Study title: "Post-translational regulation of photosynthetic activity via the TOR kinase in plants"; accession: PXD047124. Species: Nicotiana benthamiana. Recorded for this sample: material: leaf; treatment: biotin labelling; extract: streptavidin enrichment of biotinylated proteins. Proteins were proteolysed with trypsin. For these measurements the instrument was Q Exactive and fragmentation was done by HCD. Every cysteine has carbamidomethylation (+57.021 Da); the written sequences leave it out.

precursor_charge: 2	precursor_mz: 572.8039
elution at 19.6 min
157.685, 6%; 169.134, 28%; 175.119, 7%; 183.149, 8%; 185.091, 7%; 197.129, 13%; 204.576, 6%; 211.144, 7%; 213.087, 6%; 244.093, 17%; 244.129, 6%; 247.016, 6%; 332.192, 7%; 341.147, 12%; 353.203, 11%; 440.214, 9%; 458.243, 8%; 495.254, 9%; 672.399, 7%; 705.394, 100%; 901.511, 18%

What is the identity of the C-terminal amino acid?
That is lysine (K).

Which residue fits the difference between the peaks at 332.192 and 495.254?
The peaks are 163.062 apart, matching tyrosine (Y) with residue mass 163.063.

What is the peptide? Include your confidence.
#1 AGDPVPLYANK, 0.99

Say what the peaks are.
332.192 -> y3+ | 495.254 -> y4+ | 705.394 -> y6+ | 353.203 -> y6++ | 901.511 -> y8+ | 244.093 -> b3+ | 341.147 -> b4+ | 440.214 -> b5+ | 244.129 -> y2-NH3+ | 169.134 -> int. PV-CO | 183.149 -> int. PL-CO | 185.091 -> int. DP-CO | 197.129 -> int. PV | 211.144 -> int. PL | 213.087 -> int. DP

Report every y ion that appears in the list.
y3, y4, y6 and y8.

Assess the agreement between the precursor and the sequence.
By calculation the m/z is 572.8035, which means an error of +0.7 ppm.

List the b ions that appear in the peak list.
b3, b4 and b5.

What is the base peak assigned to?
What appears at m/z 705.394 is y6+, namely the last 6 residues (PLYANK), charge 1+.